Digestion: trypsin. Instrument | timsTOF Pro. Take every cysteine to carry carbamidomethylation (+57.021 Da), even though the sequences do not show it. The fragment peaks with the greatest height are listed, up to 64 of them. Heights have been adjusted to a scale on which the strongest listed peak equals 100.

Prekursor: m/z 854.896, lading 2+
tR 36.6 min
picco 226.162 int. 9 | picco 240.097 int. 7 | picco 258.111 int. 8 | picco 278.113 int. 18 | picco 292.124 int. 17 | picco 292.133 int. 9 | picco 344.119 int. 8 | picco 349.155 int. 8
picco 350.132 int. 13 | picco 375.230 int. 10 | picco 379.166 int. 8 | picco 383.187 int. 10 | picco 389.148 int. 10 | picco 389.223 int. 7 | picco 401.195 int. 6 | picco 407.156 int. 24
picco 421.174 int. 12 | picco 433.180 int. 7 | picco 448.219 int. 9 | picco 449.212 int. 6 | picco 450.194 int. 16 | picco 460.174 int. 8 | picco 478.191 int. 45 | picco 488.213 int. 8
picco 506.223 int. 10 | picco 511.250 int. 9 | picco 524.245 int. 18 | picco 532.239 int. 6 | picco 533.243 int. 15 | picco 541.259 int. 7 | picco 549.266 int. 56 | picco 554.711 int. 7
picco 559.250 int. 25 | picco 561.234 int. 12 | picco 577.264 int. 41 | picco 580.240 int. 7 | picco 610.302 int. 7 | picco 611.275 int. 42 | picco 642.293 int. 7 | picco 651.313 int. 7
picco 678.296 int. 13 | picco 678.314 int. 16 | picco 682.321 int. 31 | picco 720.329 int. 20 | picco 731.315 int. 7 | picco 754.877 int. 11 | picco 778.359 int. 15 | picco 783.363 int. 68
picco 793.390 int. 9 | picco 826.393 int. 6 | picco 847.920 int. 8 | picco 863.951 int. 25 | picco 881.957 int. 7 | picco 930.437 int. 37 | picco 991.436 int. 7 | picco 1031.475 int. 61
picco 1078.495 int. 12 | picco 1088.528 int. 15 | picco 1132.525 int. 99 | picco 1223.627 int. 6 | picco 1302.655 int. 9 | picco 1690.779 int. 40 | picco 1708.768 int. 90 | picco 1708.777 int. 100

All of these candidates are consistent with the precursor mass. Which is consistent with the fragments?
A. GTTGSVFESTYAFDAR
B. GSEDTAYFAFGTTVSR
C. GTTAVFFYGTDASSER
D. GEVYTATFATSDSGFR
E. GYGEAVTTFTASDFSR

E (GYGEAVTTFTASDFSR). Tally of matched b and y ions: 2 for A, 2 for B, 2 for C, 1 for D and 14 for E.

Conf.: 99%
Matched peaks: 278.113 is b3, 350.132 is internal YGE, 389.148 is b4-H2O, 407.156 is b4, 421.174 is internal YGEA, 460.174 is b5-H2O, 478.191 is b5, 524.245 is y4, 549.266 is a6, 559.250 is b6-H2O, 577.264 is b6, 611.275 is y5, 678.314 is b7, 682.321 is y6, 783.363 is y7, 826.393 is y15 2+, 930.437 is y8, 1031.475 is y9, 1132.525 is y10, 1302.655 is y12, 1708.777 is parent